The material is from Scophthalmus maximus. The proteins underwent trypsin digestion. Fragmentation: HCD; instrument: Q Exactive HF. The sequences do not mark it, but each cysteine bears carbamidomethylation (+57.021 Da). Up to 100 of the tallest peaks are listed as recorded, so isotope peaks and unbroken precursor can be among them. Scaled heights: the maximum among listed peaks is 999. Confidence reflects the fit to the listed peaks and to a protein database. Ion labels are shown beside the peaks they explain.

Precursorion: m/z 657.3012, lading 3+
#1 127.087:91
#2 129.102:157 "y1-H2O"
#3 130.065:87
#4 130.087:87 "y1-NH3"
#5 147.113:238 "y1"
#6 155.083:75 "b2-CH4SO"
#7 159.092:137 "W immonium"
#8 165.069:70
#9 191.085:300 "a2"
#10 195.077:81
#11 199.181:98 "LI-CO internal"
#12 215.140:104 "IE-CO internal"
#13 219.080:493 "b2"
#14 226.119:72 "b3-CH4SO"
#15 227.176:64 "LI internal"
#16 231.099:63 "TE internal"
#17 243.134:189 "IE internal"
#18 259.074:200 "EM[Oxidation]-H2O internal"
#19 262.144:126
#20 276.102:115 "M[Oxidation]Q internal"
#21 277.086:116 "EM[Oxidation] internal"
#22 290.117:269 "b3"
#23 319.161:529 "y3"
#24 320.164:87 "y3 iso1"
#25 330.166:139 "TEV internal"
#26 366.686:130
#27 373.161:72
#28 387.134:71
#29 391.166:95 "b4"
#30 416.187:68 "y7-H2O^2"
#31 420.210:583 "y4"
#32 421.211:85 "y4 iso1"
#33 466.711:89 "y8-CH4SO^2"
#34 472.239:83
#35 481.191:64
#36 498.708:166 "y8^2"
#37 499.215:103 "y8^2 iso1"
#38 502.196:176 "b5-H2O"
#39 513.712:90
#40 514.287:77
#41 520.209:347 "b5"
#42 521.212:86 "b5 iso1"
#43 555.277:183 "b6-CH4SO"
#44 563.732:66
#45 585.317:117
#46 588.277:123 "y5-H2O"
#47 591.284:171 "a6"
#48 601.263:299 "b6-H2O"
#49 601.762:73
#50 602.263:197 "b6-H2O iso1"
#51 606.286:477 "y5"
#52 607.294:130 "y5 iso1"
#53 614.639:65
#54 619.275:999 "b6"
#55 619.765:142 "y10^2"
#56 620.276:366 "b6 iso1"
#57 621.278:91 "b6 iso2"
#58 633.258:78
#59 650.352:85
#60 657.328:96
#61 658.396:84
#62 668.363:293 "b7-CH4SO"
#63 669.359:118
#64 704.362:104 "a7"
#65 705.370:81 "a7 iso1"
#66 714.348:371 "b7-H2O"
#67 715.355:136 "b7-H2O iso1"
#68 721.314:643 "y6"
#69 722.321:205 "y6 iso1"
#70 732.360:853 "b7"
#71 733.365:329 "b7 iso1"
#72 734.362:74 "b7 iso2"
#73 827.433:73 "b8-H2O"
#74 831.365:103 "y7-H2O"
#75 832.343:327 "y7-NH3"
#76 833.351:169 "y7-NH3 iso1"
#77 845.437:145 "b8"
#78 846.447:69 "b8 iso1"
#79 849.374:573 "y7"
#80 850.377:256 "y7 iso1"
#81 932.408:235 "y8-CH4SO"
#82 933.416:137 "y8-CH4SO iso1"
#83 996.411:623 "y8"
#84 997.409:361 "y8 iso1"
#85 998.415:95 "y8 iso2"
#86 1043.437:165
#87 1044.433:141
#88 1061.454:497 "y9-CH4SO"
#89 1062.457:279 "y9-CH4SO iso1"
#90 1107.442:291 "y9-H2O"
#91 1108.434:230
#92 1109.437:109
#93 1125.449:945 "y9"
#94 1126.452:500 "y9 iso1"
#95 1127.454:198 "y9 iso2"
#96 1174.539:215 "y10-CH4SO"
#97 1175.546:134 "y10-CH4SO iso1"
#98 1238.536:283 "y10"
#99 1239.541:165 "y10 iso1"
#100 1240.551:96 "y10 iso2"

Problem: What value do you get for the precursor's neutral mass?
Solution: Subtract 1.00728 from the m/z and multiply the result by 3: 1968.882 Da.

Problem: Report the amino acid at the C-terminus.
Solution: K, that is, lysine.

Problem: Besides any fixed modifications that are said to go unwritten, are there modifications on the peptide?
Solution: Yes: oxidation on M1 and oxidation on M10.

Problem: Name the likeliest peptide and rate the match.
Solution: M[Oxidation]AATEVLIEM[Oxidation]QDWTGDK
Conf.: 0.99